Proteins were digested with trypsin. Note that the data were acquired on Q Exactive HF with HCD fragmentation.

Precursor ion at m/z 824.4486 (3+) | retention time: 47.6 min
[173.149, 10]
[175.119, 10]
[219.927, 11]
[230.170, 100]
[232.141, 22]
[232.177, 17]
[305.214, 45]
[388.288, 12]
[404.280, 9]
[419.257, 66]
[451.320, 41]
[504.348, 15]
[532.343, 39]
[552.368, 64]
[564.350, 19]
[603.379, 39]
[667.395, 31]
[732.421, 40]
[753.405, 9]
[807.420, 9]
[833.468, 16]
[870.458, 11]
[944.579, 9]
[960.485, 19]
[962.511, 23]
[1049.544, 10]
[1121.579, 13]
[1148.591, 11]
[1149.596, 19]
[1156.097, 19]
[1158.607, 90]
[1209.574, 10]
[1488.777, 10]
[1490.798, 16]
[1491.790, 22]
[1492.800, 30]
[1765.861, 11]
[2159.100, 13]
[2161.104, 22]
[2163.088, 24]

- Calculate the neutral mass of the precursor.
  2470.324 Da = 3 × (m/z − 1.00728).

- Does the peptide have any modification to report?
  Yes, list a TMTpro tag on the N-terminus, carbamidomethylation on C8, a TMTpro tag on K10 and a TMTpro tag on K13.

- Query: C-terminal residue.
  K, lysine.

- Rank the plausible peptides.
  [TMTpro]-NLAETESC[Carbamidomethyl]YK[TMTpro]DTK[TMTpro]
Match confidence: very high

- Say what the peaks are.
  305.21 is intact tag; 419.26 is b1; 451.32 is y1; 504.35 is a2; 532.34 is b2; 552.37 is y2; 603.38 is b3; 667.40 is y3; 732.42 is b4; 833.47 is b5; 870.46 is y9^2+; 960.49 is b11^2+; 962.51 is b6; 1049.54 is b7; 1209.57 is b8; 1492.80 is y7-NH3

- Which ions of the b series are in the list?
  b1, b2, b3, b4, b5, b6, b7, b8 and b11.